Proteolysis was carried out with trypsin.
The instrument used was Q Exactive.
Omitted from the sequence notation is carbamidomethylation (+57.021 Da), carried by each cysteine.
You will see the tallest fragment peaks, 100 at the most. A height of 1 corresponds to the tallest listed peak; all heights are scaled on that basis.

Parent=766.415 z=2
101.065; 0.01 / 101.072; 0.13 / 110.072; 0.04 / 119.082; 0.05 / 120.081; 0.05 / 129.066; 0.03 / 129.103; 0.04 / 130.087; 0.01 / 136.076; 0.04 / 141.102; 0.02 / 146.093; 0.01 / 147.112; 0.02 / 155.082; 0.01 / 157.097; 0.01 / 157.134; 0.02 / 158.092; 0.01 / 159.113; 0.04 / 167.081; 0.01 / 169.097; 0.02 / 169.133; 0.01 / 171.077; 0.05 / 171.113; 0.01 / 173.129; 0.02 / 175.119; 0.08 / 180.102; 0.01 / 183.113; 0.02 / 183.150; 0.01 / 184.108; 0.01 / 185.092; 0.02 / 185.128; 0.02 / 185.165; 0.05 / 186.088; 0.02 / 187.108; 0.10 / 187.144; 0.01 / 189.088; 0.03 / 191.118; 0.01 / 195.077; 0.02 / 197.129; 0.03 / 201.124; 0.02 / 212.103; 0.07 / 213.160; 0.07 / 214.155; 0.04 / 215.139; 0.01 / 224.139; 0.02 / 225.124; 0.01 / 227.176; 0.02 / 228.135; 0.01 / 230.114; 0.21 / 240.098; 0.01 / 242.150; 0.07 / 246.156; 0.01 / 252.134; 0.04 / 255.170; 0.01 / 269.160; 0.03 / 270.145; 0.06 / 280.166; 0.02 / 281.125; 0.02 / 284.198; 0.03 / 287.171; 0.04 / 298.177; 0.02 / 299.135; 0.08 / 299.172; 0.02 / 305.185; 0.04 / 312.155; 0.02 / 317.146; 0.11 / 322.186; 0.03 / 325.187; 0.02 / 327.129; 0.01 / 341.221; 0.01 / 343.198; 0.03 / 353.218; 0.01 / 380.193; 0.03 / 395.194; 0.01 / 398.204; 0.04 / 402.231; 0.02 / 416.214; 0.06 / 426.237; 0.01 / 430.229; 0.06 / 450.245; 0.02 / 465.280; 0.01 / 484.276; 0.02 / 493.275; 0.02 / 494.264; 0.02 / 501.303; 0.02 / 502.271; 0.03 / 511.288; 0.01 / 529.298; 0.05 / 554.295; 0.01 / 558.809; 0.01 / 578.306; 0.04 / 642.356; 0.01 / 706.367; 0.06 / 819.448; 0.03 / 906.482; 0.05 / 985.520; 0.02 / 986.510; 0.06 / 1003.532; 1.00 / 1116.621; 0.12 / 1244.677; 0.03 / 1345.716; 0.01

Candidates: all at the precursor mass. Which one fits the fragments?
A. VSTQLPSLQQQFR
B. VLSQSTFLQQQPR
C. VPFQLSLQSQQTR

The answer is A. Looking at matched b and y ions, we get 16 for A, 2 for B and 2 for C.

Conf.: 0.99
Peak identities:
immonium Q	101.072
immonium F	120.081
internal-PS-CO	157.097
y1-NH3	158.092
a2	159.113
internal-PS-H2O	167.081
b2-H2O	169.097
internal-ST-H2O	171.077
internal-SL-CO	173.129
y1	175.119
internal-SL-H2O	183.113
internal-PS	185.092
b2	187.108
internal-ST	189.088
internal-SL	201.124
internal-TQ-H2O	212.103
internal-QL-CO	214.155
internal-TQ	230.114
internal-QL	242.150
b3-H2O	270.145
internal-LPS-H2O	280.166
internal-LPS	298.177
internal-STQ-H2O	299.135
internal-STQ	317.146
y2	322.186
internal-TQL-H2O	325.187
internal-TQL	343.198
b4-H2O	398.204
b4	416.214
internal-QLPS	426.237
internal-STQL	430.229
y3	450.245
a5	501.303
y8(2+)	502.271
b5-H2O	511.288
b5	529.298
internal-PSLQQ	554.295
y9(2+)	558.809
y4	578.306
y5	706.367
y6	819.448
y7	906.482
y8-H2O	985.520
y8-NH3	986.510
y8	1003.532
y9	1116.621
y10	1244.677
y11	1345.716